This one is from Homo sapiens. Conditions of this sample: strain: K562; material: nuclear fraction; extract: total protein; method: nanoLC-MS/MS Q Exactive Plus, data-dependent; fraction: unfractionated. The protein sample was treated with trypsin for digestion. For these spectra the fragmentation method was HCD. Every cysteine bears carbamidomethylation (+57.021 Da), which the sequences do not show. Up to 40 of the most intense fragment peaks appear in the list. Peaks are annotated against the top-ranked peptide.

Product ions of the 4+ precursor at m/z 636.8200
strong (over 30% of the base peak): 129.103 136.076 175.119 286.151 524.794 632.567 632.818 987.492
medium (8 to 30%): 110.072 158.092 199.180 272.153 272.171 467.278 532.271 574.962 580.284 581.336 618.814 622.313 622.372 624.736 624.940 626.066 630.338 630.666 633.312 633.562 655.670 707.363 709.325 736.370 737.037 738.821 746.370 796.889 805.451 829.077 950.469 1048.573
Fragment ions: 136.08 -> immonium Y, 158.09 -> y1-NH3, 175.12 -> y1, 286.15 -> b4++, 532.27 -> b13+++, 574.96 -> b14+++, 580.28 -> y4, 632.57 -> prec-NH3++++, 632.82 -> prec-NH3++++ 13C, 655.67 -> b16+++, 707.36 -> b6-H2O, 709.33 -> y5, 736.37 -> b18+++, 746.37 -> y11++, 796.89 -> y12++, 950.47 -> y7, 987.49 -> y16++
Peptide call: RREEPGNITQRQEQIENQYR (0.90)
Mods: none | Monoisotopic mass: 2543.2589 Da | Matched intensity: 51% | Cleavages seen: 9 of 19 | Protein: Spectrin alpha chain, erythrocytic 1 (SPTA1, P02549) | Location: 1046-1065 | Organism: Homo sapiens | Observed mass: 2543.251 Da | Stretches of unproven order: R1-E4, P5-I8, Q10-E13, N17-Q18